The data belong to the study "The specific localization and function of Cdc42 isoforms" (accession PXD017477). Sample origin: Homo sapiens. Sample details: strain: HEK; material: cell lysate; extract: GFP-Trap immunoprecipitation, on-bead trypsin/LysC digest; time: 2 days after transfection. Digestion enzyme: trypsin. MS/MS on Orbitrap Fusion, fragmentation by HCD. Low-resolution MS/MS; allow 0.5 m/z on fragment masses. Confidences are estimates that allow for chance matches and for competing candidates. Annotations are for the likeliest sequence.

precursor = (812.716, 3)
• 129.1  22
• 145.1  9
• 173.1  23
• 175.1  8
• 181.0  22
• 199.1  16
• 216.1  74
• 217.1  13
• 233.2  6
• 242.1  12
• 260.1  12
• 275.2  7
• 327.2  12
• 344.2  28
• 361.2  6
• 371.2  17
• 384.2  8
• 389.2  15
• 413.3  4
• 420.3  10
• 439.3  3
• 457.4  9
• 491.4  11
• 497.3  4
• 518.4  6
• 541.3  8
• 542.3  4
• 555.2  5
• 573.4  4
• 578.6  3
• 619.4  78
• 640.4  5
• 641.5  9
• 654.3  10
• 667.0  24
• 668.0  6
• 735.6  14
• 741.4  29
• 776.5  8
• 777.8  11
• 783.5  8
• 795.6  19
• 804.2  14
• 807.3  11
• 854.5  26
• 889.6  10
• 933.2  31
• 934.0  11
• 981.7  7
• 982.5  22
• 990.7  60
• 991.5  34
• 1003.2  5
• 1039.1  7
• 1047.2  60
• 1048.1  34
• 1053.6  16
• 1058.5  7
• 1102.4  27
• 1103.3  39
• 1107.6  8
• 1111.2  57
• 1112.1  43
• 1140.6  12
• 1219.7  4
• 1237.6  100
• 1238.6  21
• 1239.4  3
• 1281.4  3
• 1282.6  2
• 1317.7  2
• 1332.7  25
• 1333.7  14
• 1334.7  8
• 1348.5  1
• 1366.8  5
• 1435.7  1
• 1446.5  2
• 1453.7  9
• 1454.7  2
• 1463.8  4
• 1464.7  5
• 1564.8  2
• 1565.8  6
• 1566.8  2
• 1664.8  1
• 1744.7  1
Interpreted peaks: y2 = 275.2, y4 = 518.4, y6 = 776.5, y9 = 1107.6, y11 = 1332.7, y11(2+) = 667.0, y12 = 1463.8, y13 = 1564.8, y15(2+) = 889.6, y16(2+) = 933.2, y17(2+) = 990.7, y18(2+) = 1047.2, y19(2+) = 1111.2, y19(3+) = 741.4, b2 = 216.1, b3 = 344.2, b4 = 457.4, y1-18 = 129.1, y17-18(2+) = 981.7, b2-17 = 199.1, b3-17 = 327.2, b4-18 = 439.3, b5-17 = 555.2, b6-18 = 641.5, b8-18 = 854.5, y11 iso1 = 1333.7, y12 iso1 = 1464.7
Plausible peptides:
1. SQQLDSNVTMPKSEDEEGWKK: 99%
Modifications: none
Formula: C102H162N28O39S
Calculated monoisotopic mass: 2435.1275 Da
Share of listed intensity explained: 41%
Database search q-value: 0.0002
Species: Homo sapiens
Observed mass: 2435.126 Da